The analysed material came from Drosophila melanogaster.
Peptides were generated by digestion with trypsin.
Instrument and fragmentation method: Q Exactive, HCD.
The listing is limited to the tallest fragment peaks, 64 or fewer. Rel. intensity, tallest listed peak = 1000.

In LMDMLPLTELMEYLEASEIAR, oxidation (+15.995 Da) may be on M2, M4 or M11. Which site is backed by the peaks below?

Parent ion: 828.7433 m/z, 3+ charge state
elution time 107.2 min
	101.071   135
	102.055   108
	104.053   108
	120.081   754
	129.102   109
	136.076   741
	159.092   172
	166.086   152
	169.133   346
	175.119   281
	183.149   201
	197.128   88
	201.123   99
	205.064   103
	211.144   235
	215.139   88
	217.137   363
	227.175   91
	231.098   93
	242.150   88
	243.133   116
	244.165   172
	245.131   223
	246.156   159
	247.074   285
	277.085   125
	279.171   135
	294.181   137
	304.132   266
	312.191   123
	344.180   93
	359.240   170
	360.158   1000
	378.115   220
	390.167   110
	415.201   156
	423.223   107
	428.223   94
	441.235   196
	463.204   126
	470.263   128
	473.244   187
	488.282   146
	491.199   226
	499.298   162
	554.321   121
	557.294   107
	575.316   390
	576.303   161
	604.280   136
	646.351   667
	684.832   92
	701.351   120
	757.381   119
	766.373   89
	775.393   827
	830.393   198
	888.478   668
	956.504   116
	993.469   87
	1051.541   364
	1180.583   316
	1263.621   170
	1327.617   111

The evidence from b4 at 491.199, b5 at 604.280 and y11 at 1327.617 fits M11 and not M4. Putting the modification on M11 matches b2 at 245.131, b3 at 360.158 and b4 at 491.199; putting it on M2 does not. The modified site is M11, giving LMDMLPLTELM(ox)EYLEASEIAR.

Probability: 99%
Identified fragments:
b3	360.158
y7	775.393
immonium Y	136.076
y8	888.478
y6	646.351
y5	575.316
y9	1051.541
a2	217.137
y10	1180.583
int. MD	247.074
y1	175.119
int. LP	211.144
b4	491.199
b2	245.131
int. MDM	378.115
int. LP-CO	183.149
int. PLTE	441.235
y3	359.240
y11-CH4SO	1263.621
y2	246.156
y4	488.282
int. PLT-H2O	294.181
b5	604.280
a4	463.204
int. M(ox)E	277.085
int. PLT	312.191
int. PLTEL	554.321
int. PLTELM(ox)	701.351
y7-H2O	757.381
int. EL	243.133
y11	1327.617
int. ELM(ox)	390.167
immonium M	104.053
immonium E	102.055
int. LTE	344.180
int. TE	231.098
int. LT	215.139
int. LT-H2O	197.128